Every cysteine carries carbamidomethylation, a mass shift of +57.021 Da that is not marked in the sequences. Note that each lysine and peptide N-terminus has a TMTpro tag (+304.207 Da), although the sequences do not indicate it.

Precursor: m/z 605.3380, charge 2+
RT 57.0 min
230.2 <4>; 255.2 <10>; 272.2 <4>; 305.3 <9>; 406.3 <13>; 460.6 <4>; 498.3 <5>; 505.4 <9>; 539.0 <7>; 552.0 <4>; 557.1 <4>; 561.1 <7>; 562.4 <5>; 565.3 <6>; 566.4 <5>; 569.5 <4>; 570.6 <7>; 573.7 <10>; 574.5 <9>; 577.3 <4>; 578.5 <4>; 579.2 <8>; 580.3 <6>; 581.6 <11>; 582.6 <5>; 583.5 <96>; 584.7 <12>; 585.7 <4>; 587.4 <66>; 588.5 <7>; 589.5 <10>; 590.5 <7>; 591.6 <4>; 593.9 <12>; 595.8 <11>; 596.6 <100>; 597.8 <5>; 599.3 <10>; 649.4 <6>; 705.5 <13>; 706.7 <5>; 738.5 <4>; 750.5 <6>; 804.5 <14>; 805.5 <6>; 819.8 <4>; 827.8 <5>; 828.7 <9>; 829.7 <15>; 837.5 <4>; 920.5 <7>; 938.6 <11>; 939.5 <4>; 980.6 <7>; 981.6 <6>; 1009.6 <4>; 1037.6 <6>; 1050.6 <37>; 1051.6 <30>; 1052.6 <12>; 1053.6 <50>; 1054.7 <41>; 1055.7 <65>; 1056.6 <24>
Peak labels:
- 705.5: y(7)+
- 804.5: y(8)+ +V
- 406.3: b(1)+ +T
- 505.4: b(2)+ +V
- 649.4: b(4)+ +GS
- 750.5: b(5)+ +T
- 837.5: b(6)+ +S
- 938.6: b(7)+ +T
- 255.2: y(2)-NH3+
- 920.5: b(7)-H2O+
- 596.6: precursor-H2O++
- 706.7: y(7)+ iso1
- 805.5: y(8)+ iso1
- 939.5: b(7)+ iso1
ID: TVGSTSTPR (almost certain)
Error: -5.9 ppm | Intensity explained: 23% | Bond coverage: 6 of 8 | Source protein: Membrane-associated tyrosine- and threonine-specific cdc2-inhibitory kinase (PKMYT1, Q99640) | Residues: 449-457 | Measured neutral mass: 1208.661 Da

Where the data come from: The biological source of the sample is Homo sapiens. Proximity labeling screen to identify signaling partners of the G protein alpha subunit Galphaq in HEK293A cells using TurboID fused to wild-type or constitutively active (Q209L) Galphaq, with a plasma membrane-targeted TurboID-CaaX as a non-specific control, each in triplicate. Biotinylated proteins were captured by streptavidin and quantified by TMT10plex multiplexed LC-MS/MS. Biotin labeling (500 µM, 1 h), streptavidin pulldown, on-bead trypsin digestion, TMT10plex labeling, high-pH reversed-phase fractionation into 8 fractions; nano-LC C18 on Orbitrap Fusion with multinotch SPS-MS3; Proteome Discoverer 2.4. Experimental condition: strain: HEK293A; material: cells; extract: streptavidin pulldown of biotinylated proteins; multiplexed conditions: Galphaq(Q209L)-TurboID, Galphaq(wild type)-TurboID, TurboID-CaaX control. The proteins underwent trypsin digestion. MS/MS on Orbitrap Fusion, fragmentation by CID. The fragment scans are low resolution (about ±0.5 m/z).